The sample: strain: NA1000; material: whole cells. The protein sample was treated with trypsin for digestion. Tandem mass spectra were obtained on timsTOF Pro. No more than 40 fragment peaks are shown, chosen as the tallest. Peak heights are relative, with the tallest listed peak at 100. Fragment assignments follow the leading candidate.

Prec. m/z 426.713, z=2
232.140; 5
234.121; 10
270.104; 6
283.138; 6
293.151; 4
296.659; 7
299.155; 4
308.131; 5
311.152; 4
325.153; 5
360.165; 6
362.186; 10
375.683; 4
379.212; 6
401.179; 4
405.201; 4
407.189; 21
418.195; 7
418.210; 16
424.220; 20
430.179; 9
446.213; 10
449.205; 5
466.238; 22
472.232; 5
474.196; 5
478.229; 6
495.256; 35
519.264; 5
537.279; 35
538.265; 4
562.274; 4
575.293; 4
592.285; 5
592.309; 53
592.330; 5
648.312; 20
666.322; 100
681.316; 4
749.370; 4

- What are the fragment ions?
  y2 +GR: 232.14
y3 +F: 379.21
y4 +S: 466.24
y5 +A: 537.28
y6 +E: 666.32
y3-NH3: 362.19
y5-H2O: 519.26
y6-H2O: 648.31
y6-NH3^2: 325.15

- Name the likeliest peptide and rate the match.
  {"SVEASFGR": "very strong, 99%"}

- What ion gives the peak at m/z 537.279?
  m/z 537.279 is due to y5, that is, the last 5 residues (ASFGR), charge 1+.

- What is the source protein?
  Conserved hypothetical membrane protein (CCNA_00605, A0A0H3C669), residues 152 to 159.

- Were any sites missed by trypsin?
  None were missed.

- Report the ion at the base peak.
  m/z 666.322 = y6; the last 6 residues (EASFGR), charge 1+.